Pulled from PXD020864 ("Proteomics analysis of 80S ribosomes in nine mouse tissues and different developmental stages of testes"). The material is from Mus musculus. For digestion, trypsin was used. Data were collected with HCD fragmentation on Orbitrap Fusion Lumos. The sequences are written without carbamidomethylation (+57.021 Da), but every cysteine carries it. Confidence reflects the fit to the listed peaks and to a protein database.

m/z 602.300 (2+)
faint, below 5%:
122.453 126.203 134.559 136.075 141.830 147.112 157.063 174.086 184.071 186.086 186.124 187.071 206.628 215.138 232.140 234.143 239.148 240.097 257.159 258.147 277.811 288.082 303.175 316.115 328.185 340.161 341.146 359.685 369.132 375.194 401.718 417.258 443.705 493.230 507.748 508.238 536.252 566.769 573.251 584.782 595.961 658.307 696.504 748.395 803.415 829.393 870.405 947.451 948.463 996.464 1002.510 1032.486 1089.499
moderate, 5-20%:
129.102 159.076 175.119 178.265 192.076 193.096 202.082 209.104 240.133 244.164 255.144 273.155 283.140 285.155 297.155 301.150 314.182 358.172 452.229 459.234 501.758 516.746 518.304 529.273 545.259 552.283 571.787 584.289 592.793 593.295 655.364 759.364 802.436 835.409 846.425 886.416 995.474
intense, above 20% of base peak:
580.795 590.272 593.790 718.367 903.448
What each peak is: 175.119 = y1 +R, 232.140 = y2 +G, 590.272 = y5 +PTC, 718.367 = y6 +K, 359.685 = y6++, 846.425 = y7 +Q, 903.448 = y8 +G, 452.229 = y8++, 1002.510 = y9 +V, 501.758 = y9++, 552.283 = y10++ +T, 202.082 = b2 +[Carbamyl]-GT, 301.150 = b3 +V, 358.172 = b4 +G, 573.251 = y5-NH3, 829.393 = y7-NH3, 886.416 = y8-NH3, 184.071 = b2-H2O, 283.140 = b3-H2O, 340.161 = b4-H2O, 174.086 = a2, 273.155 = a3, 593.295 = precursor-H2O++, 593.790 = precursor-NH3++, 186.086 = internal GQ, 240.133 = internal TVG-H2O, 257.159 = internal QK, 258.147 = internal TVG, 285.155 = internal VGQ, 314.182 = internal GQK
Best candidate: [Carbamyl]-GTVGQKPTCGR
Confidence: 0.80
Also possible: something else (0.20)